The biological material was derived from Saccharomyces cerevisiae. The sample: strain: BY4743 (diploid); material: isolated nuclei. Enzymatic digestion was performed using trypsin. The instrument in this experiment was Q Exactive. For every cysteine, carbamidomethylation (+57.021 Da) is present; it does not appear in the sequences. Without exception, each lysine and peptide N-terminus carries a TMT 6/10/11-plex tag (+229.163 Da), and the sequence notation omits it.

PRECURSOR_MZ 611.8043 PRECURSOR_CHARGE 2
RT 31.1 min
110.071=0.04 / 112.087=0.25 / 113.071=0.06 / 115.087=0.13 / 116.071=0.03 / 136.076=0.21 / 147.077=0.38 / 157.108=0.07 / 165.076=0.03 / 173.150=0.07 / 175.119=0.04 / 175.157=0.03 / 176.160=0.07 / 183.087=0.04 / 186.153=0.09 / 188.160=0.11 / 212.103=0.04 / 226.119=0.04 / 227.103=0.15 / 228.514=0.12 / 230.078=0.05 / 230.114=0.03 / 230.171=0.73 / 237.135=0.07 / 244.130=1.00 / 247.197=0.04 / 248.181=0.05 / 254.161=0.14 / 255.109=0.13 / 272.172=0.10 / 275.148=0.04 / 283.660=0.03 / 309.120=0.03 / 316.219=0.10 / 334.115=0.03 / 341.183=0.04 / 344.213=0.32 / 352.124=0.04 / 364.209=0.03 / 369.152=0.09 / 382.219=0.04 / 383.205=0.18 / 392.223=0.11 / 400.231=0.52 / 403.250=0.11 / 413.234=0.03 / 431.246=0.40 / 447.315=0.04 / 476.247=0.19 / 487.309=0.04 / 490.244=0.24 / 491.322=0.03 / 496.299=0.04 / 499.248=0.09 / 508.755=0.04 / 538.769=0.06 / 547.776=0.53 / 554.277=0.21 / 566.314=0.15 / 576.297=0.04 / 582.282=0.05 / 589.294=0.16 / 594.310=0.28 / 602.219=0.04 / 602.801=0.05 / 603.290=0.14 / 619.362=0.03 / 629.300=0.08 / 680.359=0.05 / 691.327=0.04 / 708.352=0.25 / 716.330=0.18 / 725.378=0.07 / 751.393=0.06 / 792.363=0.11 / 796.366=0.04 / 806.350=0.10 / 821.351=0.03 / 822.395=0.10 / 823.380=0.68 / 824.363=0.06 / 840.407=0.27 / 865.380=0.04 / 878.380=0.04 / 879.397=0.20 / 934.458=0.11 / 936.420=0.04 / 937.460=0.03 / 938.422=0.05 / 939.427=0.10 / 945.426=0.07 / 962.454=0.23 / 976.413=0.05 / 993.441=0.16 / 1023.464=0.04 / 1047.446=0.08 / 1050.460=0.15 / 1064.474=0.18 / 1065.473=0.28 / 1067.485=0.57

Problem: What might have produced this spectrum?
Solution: NSYNDRPQ [secure, 99%]

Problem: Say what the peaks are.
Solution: 112.09 = imm R-17, 136.08 = imm Y, 147.08 = y1, 226.12 = y2-18, 227.10 = y2-17, 230.08 = int. ND, 230.17 = tag ion, 244.13 = y2, 254.16 = int. RP, 316.22 = a1, 344.21 = b1, 382.22 = y3-18, 383.21 = y3-17, 400.23 = y3, 403.25 = a2, 413.23 = b2-18, 431.25 = b2, 490.24 = b6^2+, 538.77 = b7^2+, 566.31 = a3, 576.30 = b3-18, 594.31 = b3, 602.80 = parent-18^2+, 603.29 = parent-17^2+, 629.30 = y5, 680.36 = a4, 691.33 = b4-17, 708.35 = b4, 792.36 = y6, 806.35 = b5-17, 823.38 = b5, 879.40 = y7, 962.45 = b6-17

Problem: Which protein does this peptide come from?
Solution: ATP-dependent RNA helicase DBP2 (DBP2, P24783), residues 31 to 38.

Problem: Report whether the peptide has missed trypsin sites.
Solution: Zero.

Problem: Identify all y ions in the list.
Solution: y1, y2, y3, y5, y6 and y7.

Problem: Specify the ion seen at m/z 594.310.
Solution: Identity of m/z 594.310: b3 - the first 3 residues (NSY), charge 1+.